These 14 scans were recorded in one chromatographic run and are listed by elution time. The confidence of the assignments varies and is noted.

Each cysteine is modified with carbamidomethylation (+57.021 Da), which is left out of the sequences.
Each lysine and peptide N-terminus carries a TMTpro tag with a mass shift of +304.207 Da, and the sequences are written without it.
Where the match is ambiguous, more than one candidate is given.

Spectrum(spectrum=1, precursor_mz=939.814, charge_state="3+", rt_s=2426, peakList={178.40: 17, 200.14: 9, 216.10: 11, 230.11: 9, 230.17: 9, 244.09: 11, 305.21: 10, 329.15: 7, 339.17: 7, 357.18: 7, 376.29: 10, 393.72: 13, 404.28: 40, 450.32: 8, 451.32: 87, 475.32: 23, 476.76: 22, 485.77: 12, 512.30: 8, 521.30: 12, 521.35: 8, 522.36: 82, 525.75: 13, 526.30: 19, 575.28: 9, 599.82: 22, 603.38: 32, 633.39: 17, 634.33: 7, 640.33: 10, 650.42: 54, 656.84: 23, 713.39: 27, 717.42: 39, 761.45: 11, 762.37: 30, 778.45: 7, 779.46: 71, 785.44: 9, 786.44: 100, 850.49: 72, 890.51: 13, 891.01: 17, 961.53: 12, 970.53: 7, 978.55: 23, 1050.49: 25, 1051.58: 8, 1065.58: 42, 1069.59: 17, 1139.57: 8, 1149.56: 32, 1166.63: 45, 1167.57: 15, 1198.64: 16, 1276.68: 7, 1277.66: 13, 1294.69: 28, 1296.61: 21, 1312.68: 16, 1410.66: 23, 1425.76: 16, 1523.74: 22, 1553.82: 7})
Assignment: VAQNS[Phospho]PSVENIQTSQAEQAK (confidence 99%)
Protein match: PHD finger protein 3 (PHF3, Q92576); Measured neutral mass: 2816.420 Da
Fragment annotation: 451.32 [y1] | 522.36 [y2] | 650.42 [y3] | 779.46 [y4] | 850.49 [y5] | 978.55 [y6] | 1065.58 [y7] | 1166.63 [y8] | 1294.69 [y9] | 404.28 [b1] | 475.32 [b2] | 603.38 [b3] | 717.42 [b4] | 1167.57 [b8] | 1296.61 [b9] | 1410.66 [b10] | 1523.74 [b11] | 633.39 [y3-NH3] | 761.45 [y4-H2O] | 961.53 [y6-NH3] | 1276.68 [y9-H2O] | 1277.66 [y9-NH3] | 786.44 [b5-H3PO4] | 970.53 [b7-H3PO4] | 1050.49 [b7-H2O] | 1069.59 [b8-H3PO4] | 1149.56 [b8-H2O] | 1198.64 [b9-H3PO4] | 1312.68 [b10-H3PO4] | 1425.76 [b11-H3PO4] | 1553.82 [b12-H3PO4] | 376.29 [a1] | 1139.57 [a8] | 216.10 [int(SQ)] | 230.11 [int(QT)] | 244.09 [int(EN)] | 329.15 [int(QAE)] | 339.17 [int(ENI-H2O)] | 357.18 [int(ENI)] | 640.33 [int(PSVENI)] | 305.21 [whole tag]

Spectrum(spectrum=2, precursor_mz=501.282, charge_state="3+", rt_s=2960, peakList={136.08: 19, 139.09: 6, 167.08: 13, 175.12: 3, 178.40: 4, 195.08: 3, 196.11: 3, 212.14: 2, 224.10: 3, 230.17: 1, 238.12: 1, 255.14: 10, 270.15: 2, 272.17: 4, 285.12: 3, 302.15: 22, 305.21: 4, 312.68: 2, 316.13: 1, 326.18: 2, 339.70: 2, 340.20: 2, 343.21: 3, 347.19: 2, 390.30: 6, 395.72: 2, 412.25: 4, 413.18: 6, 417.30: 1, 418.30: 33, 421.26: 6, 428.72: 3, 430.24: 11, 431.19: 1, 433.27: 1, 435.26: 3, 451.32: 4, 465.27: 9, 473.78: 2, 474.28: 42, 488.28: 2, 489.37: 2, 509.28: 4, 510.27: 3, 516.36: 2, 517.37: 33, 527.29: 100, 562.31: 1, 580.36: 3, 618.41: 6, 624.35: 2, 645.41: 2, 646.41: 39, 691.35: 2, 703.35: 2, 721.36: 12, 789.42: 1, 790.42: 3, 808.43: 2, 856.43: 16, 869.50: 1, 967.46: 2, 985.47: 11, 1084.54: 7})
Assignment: IVEYS[Dehydrated]PPSAPR (confidence 90%)
Protein match: Bromodomain-containing protein 1 (BRD1, O95696); Measured neutral mass: 1500.824 Da
Fragment annotation: 175.12 [y1] | 272.17 [y2] | 343.21 [y3] | 430.24 [y4] | 527.29 [y5] | 624.35 [y6] | 312.68 [y6++] | 347.19 [y7++] | 856.43 [y8] | 428.72 [y8++] | 985.47 [y9] | 1084.54 [y10] | 418.30 [b1] | 517.37 [b2] | 646.41 [b3] | 255.14 [y2-NH3] | 326.18 [y3-NH3] | 509.28 [y5-H2O] | 510.27 [y5-NH3] | 967.46 [y9-H2O] | 390.30 [a1] | 489.37 [a2] | 618.41 [a3] | 139.09 [int(S[Dehydrated]P-CO)] | 167.08 [int(S[Dehydrated]P)] | 136.08 [imm. Y] | 305.21 [whole tag]

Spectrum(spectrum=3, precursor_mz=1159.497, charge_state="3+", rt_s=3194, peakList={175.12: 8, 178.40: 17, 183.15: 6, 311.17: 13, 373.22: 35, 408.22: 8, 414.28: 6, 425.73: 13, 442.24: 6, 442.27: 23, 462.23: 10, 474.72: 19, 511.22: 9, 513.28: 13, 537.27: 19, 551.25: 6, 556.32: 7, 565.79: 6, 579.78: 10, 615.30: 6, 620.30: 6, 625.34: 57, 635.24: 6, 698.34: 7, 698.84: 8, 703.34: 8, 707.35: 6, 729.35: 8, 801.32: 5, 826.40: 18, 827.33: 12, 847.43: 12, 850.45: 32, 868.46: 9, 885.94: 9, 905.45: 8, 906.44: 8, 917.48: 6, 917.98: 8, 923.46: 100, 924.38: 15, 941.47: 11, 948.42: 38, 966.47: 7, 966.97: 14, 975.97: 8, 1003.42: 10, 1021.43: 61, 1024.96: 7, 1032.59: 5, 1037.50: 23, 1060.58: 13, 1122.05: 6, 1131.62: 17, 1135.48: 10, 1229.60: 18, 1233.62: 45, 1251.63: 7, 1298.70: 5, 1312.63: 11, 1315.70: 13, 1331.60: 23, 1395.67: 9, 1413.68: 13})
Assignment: HGGS[Phospho]PQPLATT[Phospho]PLS[Phospho]QEPVNPPSEAS[Phospho]PTR (confidence 75%) / HGGS[Phospho]PQPLAT[Phospho]TPLS[Phospho]QEPVNPPSEAS[Phospho]PTR (confidence 25%)
These differ only in where the modification sits.
Protein match: Serine/arginine repetitive matrix protein 2 (SRRM2, Q9UQ35); Measured neutral mass: 3475.469 Da
Fragment annotation, assuming the first: 175.12 [y1] | 373.22 [y3] | 827.33 [y7] | 924.38 [y8] | 1021.43 [y9] | 511.22 [y9++] | 1135.48 [y10] | 1331.60 [y12] | 442.27 [b1] | 556.32 [b3] | 948.42 [b6] | 474.72 [b6++] | 579.78 [b8++] | 1229.60 [b9] | 615.30 [b9++] | 442.24 [y4-H3PO4] | 513.28 [y5-H3PO4] | 729.35 [y7-H3PO4] | 826.40 [y8-H3PO4] | 923.46 [y9-H3PO4] | 1003.42 [y9-H2O] | 462.23 [y9-H3PO4++] | 1037.50 [y10-H3PO4] | 1233.62 [y12-H3PO4] | 625.34 [b4-H3PO4] | 850.45 [b6-H3PO4] | 425.73 [b6-H3PO4++] | 1060.58 [b8-H3PO4] | 1131.62 [b9-H3PO4] | 1312.63 [b10-H2O] | 1413.68 [b11-H3PO4] | 707.35 [b11-H3PO4++] | 414.28 [a1] | 311.17 [int(PVN)] | 408.22 [int(PVNP)] | 635.24 [int(PLS[Phospho]QE)]

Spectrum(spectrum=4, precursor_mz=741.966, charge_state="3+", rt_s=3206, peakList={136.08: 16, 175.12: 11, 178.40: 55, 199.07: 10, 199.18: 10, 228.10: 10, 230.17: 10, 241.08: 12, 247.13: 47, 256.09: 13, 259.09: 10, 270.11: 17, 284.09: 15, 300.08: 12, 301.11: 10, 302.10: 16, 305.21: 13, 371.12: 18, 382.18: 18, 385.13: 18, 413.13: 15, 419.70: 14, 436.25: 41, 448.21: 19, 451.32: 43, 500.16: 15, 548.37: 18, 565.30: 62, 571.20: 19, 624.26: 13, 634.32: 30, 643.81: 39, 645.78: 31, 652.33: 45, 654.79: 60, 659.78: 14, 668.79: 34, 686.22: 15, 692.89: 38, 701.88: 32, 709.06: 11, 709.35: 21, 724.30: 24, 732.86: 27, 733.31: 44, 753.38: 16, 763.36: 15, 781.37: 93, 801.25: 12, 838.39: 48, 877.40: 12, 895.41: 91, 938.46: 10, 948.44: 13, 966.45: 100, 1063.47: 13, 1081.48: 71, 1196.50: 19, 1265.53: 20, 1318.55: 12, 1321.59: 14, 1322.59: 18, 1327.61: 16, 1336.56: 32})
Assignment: MESEGGADDS[Phospho]AEEGDLLD (confidence 99%)
Protein match: Heterogeneous nuclear ribonucleoproteins C1/C2 (HNRNPC, P07910); Measured neutral mass: 2222.876 Da
Fragment annotation: 247.13 [y2] | 436.25 [b1] | 565.30 [b2] | 652.33 [b3] | 781.37 [b4] | 838.39 [b5] | 895.41 [b6] | 966.45 [b7] | 1081.48 [b8] | 1196.50 [b9] | 634.32 [b3-H2O] | 763.36 [b4-H2O] | 877.40 [b6-H2O] | 948.44 [b7-H2O] | 1063.47 [b8-H2O] | 1265.53 [b10-H3PO4] | 1336.56 [b11-H3PO4] | 753.38 [a4] | 938.46 [a7] | 241.08 [int(EE-H2O)] | 259.09 [int(EE)] | 301.11 [int(GGAD)] | 302.10 [int(ADD)] | 305.21 [whole tag]

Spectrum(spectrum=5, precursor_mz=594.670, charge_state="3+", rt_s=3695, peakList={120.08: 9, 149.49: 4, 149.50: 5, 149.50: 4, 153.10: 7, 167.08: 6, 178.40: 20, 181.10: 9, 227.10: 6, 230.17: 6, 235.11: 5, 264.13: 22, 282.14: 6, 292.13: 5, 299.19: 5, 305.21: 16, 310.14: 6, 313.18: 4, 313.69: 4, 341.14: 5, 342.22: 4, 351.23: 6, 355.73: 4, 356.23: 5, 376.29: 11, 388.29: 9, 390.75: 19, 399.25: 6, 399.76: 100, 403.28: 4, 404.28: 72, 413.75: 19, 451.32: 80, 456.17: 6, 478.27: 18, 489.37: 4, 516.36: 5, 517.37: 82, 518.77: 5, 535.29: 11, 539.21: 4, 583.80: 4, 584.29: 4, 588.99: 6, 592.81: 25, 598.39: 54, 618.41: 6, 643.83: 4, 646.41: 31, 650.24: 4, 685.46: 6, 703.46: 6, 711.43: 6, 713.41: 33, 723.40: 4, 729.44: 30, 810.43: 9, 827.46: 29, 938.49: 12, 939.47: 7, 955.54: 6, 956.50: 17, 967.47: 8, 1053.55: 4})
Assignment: VIET[Dehydrated]PENDFK (confidence 90%)
Protein match: Nuclear speckle splicing regulatory protein 1 (NSRP1, Q9H0G5); Measured neutral mass: 1780.988 Da
Fragment annotation: 451.32 [y1] | 598.39 [y2] | 713.41 [y3] | 827.46 [y4] | 956.50 [y5] | 1053.55 [y6] | 404.28 [b1] | 517.37 [b2] | 646.41 [b3] | 729.44 [b4] | 955.54 [b6] | 810.43 [y4-NH3] | 938.49 [y5-H2O] | 939.47 [y5-NH3] | 518.77 [y6-NH3++] | 711.43 [b4-H2O] | 376.29 [a1] | 489.37 [a2] | 618.41 [a3] | 588.99 [precursor-NH3+++] | 153.10 [int(T[Dehydrated]P-CO)] | 181.10 [int(T[Dehydrated]P)] | 227.10 [int(PE)] | 292.13 [int(ET[Dehydrated]P-H2O)] | 310.14 [int(ET[Dehydrated]P)] | 341.14 [int(PEN)] | 456.17 [int(PEND)] | 120.08 [imm. F] | 305.21 [whole tag]

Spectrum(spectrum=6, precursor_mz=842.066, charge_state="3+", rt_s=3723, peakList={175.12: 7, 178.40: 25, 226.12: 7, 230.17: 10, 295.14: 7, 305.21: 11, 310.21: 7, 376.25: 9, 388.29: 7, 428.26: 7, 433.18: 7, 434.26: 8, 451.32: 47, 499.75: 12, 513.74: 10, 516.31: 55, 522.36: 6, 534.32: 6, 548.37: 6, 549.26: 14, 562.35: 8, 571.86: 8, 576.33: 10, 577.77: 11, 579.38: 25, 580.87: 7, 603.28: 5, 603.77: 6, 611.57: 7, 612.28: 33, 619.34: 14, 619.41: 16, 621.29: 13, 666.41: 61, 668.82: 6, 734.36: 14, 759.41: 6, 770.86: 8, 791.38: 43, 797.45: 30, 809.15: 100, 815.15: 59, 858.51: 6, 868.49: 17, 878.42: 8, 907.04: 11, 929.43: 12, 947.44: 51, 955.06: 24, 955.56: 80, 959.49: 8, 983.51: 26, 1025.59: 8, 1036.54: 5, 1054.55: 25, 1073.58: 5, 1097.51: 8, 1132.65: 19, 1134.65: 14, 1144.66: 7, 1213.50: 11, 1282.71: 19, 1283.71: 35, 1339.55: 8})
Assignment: EANN[Deamidated]GS[Phospho]SPAGSLADAMSQK (confidence 90%)
Protein match: Signal transducer and activator of transcription 5B (STAT5B, P51692); Measured neutral mass: 2523.176 Da
Fragment annotation: 451.32 [y1] | 579.38 [y2] | 666.41 [y3] | 797.45 [y4] | 868.49 [y5] | 983.51 [y6] | 1054.55 [y7] | 434.26 [b1] | 619.34 [b3] | 734.36 [b4] | 791.38 [b5] | 1213.50 [b9] | 562.35 [y2-NH3] | 1036.54 [y7-H2O] | 947.44 [b7-H3PO4] | 1339.55 [b11-H2O] | 226.12 [int(PAG)] | 305.21 [whole tag]

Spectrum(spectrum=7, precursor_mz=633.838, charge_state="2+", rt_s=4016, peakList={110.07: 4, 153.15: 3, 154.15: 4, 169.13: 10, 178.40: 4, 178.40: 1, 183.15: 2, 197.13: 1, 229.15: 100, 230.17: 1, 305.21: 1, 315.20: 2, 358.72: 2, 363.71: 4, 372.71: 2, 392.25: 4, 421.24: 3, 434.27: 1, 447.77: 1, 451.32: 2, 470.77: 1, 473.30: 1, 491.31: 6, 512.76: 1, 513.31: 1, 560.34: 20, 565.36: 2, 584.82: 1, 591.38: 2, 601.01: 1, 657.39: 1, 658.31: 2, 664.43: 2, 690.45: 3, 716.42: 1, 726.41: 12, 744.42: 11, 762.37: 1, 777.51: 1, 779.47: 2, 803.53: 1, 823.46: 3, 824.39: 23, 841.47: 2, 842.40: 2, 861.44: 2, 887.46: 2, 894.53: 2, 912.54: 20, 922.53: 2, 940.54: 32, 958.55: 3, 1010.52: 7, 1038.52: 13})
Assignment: SVS[Phospho]PSPVPL (confidence 99%)
Protein match: Kinesin-like protein KIF23 (KIF23, Q02241); Measured neutral mass: 1265.661 Da
Fragment annotation: 229.15 [y2] | 392.25 [b1] | 491.31 [b2] | 658.31 [b3] | 842.40 [b5] | 1038.52 [b7] | 473.30 [b2-H2O] | 560.34 [b3-H3PO4] | 657.39 [b4-H3PO4] | 744.42 [b5-H3PO4] | 824.39 [b5-H2O] | 841.47 [b6-H3PO4] | 940.54 [b7-H3PO4] | 1010.52 [a7] | 169.13 [int(PV-CO)] | 197.13 [int(PV)] | 305.21 [whole tag]

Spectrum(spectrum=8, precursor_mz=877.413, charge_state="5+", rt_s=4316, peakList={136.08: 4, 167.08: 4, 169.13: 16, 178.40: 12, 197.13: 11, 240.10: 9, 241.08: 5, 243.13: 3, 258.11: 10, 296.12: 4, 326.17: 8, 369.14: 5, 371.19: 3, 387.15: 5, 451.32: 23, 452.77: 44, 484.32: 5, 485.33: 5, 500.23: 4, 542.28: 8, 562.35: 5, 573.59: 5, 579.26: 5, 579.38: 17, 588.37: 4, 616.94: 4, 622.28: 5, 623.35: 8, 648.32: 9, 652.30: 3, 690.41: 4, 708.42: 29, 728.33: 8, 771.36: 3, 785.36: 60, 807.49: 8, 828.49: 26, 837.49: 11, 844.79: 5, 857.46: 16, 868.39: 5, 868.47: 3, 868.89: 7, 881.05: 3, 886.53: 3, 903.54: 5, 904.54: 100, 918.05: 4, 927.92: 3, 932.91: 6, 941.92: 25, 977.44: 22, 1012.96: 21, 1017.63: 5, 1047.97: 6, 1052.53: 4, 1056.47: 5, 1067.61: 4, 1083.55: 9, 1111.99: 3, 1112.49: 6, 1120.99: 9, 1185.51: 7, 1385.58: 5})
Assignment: NGFPHPEPDCNPSEAASEESNS[Phospho]EIEQEIPVEQK (confidence 50%) / NGFPHPEPDCNPSEAASEES[Phospho]NSEIEQEIPVEQK (confidence 35%)
These differ only in where the modification sits.
Protein match: Nucleolar RNA helicase 2 (DDX21, Q9NR30); Measured neutral mass: 4382.029 Da
Fragment annotation, assuming the first: 451.32 [y1] | 579.38 [y2] | 708.42 [y3] | 807.49 [y4] | 904.54 [y5] | 452.77 [y5++] | 1017.63 [y6] | 623.35 [b3] | 857.46 [b5] | 1083.55 [b7] | 542.28 [b7++] | 648.32 [b9++] | 728.33 [b10++] | 785.36 [b11++] | 941.92 [b14++] | 977.44 [b15++] | 1012.96 [b16++] | 1056.47 [b17++] | 1120.99 [b18++] | 1185.51 [b19++] | 562.35 [y2-NH3] | 690.41 [y3-H2O] | 886.53 [y5-H2O] | 868.39 [b13-H2O++] | 932.91 [b14-H2O++] | 1047.97 [b17-NH3++] | 1111.99 [b18-H2O++] | 1112.49 [b18-NH3++] | 169.13 [int(PV-CO)] | 197.13 [int(PV)] | 240.10 [int(EQ-H2O)] | 243.13 [int(EI)] | 258.11 [int(EQ)] | 326.17 [int(PVE)] | 369.14 [int(EQE-H2O)] | 371.19 [int(IEQ)] | 387.15 [int(EQE)] | 500.23 [int(EIEQ)] | 868.89 [b13-H2O++ iso1]

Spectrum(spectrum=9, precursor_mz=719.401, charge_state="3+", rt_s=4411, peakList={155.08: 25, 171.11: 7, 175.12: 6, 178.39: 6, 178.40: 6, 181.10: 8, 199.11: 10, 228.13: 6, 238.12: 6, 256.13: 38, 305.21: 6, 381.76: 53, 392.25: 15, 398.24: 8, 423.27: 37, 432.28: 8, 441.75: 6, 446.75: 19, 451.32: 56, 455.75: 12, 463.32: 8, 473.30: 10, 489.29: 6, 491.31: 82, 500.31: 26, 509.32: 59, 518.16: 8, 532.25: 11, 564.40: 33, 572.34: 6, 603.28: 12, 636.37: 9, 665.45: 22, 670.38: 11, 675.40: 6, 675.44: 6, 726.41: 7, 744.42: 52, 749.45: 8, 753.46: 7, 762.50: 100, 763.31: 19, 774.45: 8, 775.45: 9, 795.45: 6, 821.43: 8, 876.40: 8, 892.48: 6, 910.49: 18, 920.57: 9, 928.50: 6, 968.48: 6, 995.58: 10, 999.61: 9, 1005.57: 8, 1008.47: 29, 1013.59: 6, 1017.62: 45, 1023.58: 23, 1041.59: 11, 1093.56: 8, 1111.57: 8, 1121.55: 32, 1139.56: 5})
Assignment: SVPSS[Phospho]PSIPGTPTLK (confidence 95%)
Protein match: mRNA (2'-O-methyladenosine-N(6)-)-methyltransferase (PCIF1, Q9H4Z3); Measured neutral mass: 2155.181 Da
Fragment annotation: 451.32 [y1] | 564.40 [y2] | 665.45 [y3] | 762.50 [y4] | 381.76 [y4++] | 432.28 [y5++] | 920.57 [y6] | 1017.62 [y7] | 509.32 [y7++] | 392.25 [b1] | 491.31 [b2] | 675.40 [b4] | 1139.56 [b8] | 423.27 [y5-H2O++] | 999.61 [y7-H2O] | 500.31 [y7-H2O++] | 473.30 [b2-H2O] | 744.42 [b5-H3PO4] | 928.50 [b7-H3PO4] | 1008.47 [b7-H2O] | 1041.59 [b8-H3PO4] | 1121.55 [b8-H2O] | 463.32 [a2] | 1111.57 [a8] | 155.08 [int(PG)] | 171.11 [int(TP-CO)] | 181.10 [int(TP-H2O)] | 199.11 [int(TP)] | 238.12 [int(PGT-H2O)] | 256.13 [int(PGT)] | 305.21 [whole tag]

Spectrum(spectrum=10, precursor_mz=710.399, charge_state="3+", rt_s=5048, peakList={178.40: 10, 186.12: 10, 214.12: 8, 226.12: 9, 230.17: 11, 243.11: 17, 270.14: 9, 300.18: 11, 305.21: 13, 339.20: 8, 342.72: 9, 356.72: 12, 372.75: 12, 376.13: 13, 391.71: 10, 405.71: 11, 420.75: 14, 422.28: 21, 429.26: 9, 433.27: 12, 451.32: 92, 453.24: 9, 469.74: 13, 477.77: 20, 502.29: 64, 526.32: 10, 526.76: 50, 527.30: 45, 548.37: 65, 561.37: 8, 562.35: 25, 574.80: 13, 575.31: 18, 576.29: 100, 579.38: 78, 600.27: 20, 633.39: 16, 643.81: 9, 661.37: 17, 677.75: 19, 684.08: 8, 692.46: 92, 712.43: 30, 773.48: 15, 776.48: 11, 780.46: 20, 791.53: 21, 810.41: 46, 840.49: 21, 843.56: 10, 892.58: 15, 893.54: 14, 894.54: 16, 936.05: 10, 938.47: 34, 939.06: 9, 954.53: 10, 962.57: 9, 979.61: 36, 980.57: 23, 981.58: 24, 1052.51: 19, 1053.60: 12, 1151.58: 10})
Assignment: QLSFISPPT[Phospho]PQPK via the M+1 peak (confidence 98%)
Protein match: U4/U6 small nuclear ribonucleoprotein Prp3 (PRPF3, O43395); Measured neutral mass: 2128.175 Da (M+1 peak)
Fragment annotation: 451.32 [y1] | 548.37 [y2] | 773.48 [y4] | 574.80 [y7++] | 433.27 [b1] | 633.39 [b3] | 780.46 [b4] | 893.54 [b5] | 980.57 [b6] | 962.57 [b6-H2O] | 305.21 [whole tag] | 575.31 [y7++ iso1] | 894.54 [b5 iso1] | 981.58 [b6 iso1]

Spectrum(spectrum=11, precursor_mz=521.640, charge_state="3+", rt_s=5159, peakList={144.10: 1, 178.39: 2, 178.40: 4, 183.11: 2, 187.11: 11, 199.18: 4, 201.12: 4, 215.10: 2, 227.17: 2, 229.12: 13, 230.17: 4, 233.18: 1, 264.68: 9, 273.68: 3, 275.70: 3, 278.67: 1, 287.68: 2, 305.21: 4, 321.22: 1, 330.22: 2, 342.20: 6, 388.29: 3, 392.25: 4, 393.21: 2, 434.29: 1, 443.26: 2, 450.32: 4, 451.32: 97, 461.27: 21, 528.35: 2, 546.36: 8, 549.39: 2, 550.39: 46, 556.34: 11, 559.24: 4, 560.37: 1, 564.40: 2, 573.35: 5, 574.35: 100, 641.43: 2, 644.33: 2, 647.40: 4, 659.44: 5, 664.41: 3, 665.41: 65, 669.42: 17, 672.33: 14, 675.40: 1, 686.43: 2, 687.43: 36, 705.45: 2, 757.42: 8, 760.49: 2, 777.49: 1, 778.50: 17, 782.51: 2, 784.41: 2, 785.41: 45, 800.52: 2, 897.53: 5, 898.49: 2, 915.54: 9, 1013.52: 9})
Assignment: SS[Phospho]ILLDVK (confidence 98%)
Measured neutral mass: 1561.898 Da
Fragment annotation: 451.32 [y1] | 550.39 [y2] | 275.70 [y2++] | 665.41 [y3] | 778.50 [y4] | 392.25 [b1] | 559.24 [b2] | 672.33 [b3] | 785.41 [b4] | 898.49 [b5] | 1013.52 [b6] | 434.29 [y1-NH3] | 647.40 [y3-H2O] | 760.49 [y4-H2O] | 461.27 [b2-H3PO4] | 574.35 [b3-H3PO4] | 687.43 [b4-H3PO4] | 800.52 [b5-H3PO4] | 915.54 [b6-H3PO4] | 644.33 [a3] | 757.42 [a4] | 187.11 [int(DV-CO)] | 199.18 [int(IL-CO)] | 201.12 [int(LD-CO)] | 215.10 [int(DV)] | 227.17 [int(IL)] | 229.12 [int(LD)] | 342.20 [int(LLD)] | 305.21 [whole tag]

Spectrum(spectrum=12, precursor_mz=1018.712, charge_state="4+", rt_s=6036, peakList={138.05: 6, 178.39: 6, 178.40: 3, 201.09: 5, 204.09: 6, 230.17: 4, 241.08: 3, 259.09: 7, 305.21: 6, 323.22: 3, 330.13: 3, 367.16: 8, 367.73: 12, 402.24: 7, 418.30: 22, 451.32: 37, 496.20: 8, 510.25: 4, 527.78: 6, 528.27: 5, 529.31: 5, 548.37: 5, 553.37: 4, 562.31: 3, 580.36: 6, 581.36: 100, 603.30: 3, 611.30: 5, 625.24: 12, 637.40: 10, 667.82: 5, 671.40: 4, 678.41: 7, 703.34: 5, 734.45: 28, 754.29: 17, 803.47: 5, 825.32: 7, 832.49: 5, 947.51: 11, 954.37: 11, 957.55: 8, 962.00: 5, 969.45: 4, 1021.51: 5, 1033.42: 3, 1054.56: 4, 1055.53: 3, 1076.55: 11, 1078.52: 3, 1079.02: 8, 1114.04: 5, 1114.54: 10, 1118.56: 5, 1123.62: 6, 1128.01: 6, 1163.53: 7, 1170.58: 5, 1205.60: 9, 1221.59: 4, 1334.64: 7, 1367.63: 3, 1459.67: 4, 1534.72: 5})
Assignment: LYPPGDEEEAELADSSGLYHEGSPS[Phospho]PGS[Phospho]PWK via the M+2 peak (confidence 90%) / LYPPGDEEEAELADSSGLYHEGS[Phospho]PSPGS[Phospho]PWK via the M+2 peak (confidence 5%)
These differ only in where the modification sits.
Protein match: NFATC2-interacting protein (NFATC2IP, Q8NCF5); Measured neutral mass: 4070.819 Da (M+2 peak)
Fragment annotation, assuming the first: 451.32 [y1] | 637.40 [y2] | 734.45 [y3] | 367.73 [y3++] | 1055.53 [y6] | 528.27 [y6++] | 418.30 [b1] | 581.36 [b2] | 678.41 [b3] | 832.49 [b5] | 947.51 [b6] | 1076.55 [b7] | 1205.60 [b8] | 1334.64 [b9] | 1534.72 [b11] | 803.47 [y4-H3PO4] | 402.24 [y4-H3PO4++] | 957.55 [y6-H3PO4] | 1221.59 [y8-H3PO4] | 611.30 [y8-H3PO4++] | 553.37 [a2] | 201.09 [int(EA)] | 241.08 [int(EE-H2O)] | 259.09 [int(EE)] | 330.13 [int(EEA)] | 367.16 [int(PPGD)] | 496.20 [int(PPGDE)] | 625.24 [int(PPGDEE)] | 305.21 [whole tag]

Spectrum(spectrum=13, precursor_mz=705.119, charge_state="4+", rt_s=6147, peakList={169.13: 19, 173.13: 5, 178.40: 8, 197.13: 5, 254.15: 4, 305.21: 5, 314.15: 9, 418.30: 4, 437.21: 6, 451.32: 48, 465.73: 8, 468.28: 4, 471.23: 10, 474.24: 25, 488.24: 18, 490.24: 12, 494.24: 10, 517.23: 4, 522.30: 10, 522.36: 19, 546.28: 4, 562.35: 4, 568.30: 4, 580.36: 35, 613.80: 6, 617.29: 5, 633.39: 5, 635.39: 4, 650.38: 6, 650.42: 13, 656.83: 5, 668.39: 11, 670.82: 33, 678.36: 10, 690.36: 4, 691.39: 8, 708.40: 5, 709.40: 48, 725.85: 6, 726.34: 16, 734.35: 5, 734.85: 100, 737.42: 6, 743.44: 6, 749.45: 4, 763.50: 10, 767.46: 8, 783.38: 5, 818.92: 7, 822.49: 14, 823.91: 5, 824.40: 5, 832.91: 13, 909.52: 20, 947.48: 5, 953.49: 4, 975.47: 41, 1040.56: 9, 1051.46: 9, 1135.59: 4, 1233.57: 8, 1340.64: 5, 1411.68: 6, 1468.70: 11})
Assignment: QMNMS[Dehydrated]PPPGNAGPVIMSIEEK (confidence 80%)
Measured neutral mass: 2816.447 Da
Fragment annotation: 451.32 [y1] | 580.36 [y2] | 709.40 [y3] | 822.49 [y4] | 909.52 [y5] | 1040.56 [y6] | 678.36 [b3] | 975.47 [b6] | 1340.64 [b10] | 1411.68 [b11] | 1468.70 [b12] | 562.35 [y2-H2O] | 691.39 [y3-H2O] | 947.48 [a6] | 254.15 [int(GPV)] | 437.21 [int(PPGNA)] | 494.24 [int(PPGNAG)] | 305.21 [whole tag]

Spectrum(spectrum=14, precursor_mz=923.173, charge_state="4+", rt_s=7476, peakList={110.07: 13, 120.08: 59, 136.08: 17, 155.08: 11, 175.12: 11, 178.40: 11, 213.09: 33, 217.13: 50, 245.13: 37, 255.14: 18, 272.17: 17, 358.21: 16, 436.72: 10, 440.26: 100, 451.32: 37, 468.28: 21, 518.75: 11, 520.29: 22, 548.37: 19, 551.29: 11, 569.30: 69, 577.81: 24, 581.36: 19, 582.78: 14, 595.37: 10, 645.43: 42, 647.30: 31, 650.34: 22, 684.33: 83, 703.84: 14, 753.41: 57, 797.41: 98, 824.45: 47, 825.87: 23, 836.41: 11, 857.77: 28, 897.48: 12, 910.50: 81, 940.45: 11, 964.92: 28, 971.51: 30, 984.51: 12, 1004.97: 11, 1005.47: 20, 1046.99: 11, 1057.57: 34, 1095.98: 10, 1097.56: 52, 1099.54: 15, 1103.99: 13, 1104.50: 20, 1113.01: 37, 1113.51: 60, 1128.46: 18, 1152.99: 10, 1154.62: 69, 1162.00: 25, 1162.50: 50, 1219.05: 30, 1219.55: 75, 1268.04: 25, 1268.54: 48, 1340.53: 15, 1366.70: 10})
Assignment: YLGDAFGS[Phospho]PQTDHGFETDPDPFLLDEPAPR via the M+1 peak (confidence 95%)
Protein match: Zinc finger protein 395 (ZNF395, Q9H8N7); Measured neutral mass: 3688.663 Da (M+1 peak)
Fragment annotation: 175.12 [y1] | 272.17 [y2] | 440.26 [y4] | 569.30 [y5] | 684.33 [y6] | 797.41 [y7] | 910.50 [y8] | 1057.57 [y9] | 1154.62 [y10] | 577.81 [y10++] | 1366.70 [y12] | 468.28 [b1] | 581.36 [b2] | 753.41 [b4] | 824.45 [b5] | 971.51 [b6] | 1162.00 [b18++] | 1268.04 [b20++] | 255.14 [y2-NH3] | 551.29 [y5-H2O] | 520.29 [y9-H2O++] | 1097.56 [b8-H3PO4] | 940.45 [b15-H3PO4++] | 1004.97 [b16-H3PO4++] | 1095.98 [b17-NH3++] | 1113.01 [b18-H3PO4++] | 1152.99 [b18-H2O++] | 1219.05 [b20-H3PO4++] | 213.09 [int(DP)] | 217.13 [int(PF-CO)] | 245.13 [int(PF)] | 358.21 [int(PFL)] | 110.07 [imm. H] | 120.08 [imm. F] | 136.08 [imm. Y] | 1005.47 [b16-H3PO4++ iso1] | 1113.51 [b18-H3PO4++ iso1] | 1162.50 [b18++ iso1] | 1219.55 [b20-H3PO4++ iso1] | 1268.54 [b20++ iso1]

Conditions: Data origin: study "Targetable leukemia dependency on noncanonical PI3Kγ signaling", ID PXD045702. The sample under study is from Homo sapiens. Sample conditions: extract: phosphopeptide enrichment (Fe-NTA). The proteins had been digested by trypsin. Fragmentation: HCD; instrument: Orbitrap Fusion Lumos.